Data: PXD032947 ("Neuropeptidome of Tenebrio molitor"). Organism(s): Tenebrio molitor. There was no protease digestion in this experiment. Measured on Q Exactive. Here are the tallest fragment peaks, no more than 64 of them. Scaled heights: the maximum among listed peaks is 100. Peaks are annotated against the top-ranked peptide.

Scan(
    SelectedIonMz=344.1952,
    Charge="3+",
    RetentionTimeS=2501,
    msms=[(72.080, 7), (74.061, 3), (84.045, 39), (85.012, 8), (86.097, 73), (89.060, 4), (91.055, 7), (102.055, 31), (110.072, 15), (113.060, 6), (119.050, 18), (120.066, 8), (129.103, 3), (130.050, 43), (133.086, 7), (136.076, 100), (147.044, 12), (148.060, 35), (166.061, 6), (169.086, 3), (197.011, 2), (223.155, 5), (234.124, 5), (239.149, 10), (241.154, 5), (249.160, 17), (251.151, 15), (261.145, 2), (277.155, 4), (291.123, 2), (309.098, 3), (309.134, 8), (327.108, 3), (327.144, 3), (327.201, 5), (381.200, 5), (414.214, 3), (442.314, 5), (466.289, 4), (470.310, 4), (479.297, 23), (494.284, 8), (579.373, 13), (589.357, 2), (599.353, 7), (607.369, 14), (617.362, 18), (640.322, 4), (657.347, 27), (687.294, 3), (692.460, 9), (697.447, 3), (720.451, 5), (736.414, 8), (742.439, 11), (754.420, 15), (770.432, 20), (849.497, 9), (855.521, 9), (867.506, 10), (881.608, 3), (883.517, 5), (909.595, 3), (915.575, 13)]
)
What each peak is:
y1: 148.060
y2: 261.145
y5: 617.362
y6: 754.420
y7: 867.506
b2: 277.155
b3: 414.214
b5: 657.347
b6: 770.432
b7: 883.517
y1-H2O: 130.050
y5-H2O: 599.353
y6-H2O: 736.414
y7-H2O: 849.497
b5-NH3: 640.322
a2: 249.160
a6: 742.439
a7: 855.521
int(LH-CO): 223.155
int(LH): 251.151
int(HSR): 381.200
int(SRLL): 470.310
int(LHSR): 494.284
immonium E-H2O: 84.045
immonium L/I: 86.097
immonium E: 102.055
immonium H: 110.072
immonium Y: 136.076
Peptide call: YLHSRLLE
P(correct): 0.99
PTMs: none
Molecular formula: C47H75N13O13
Matched intensity: 69%
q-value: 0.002
From protein: ATP synthase subunit alpha (GEV33_002943, A0A8J6LEG5)
Taxon: Tenebrio molitor
Order not shown by the fragments: S4-R5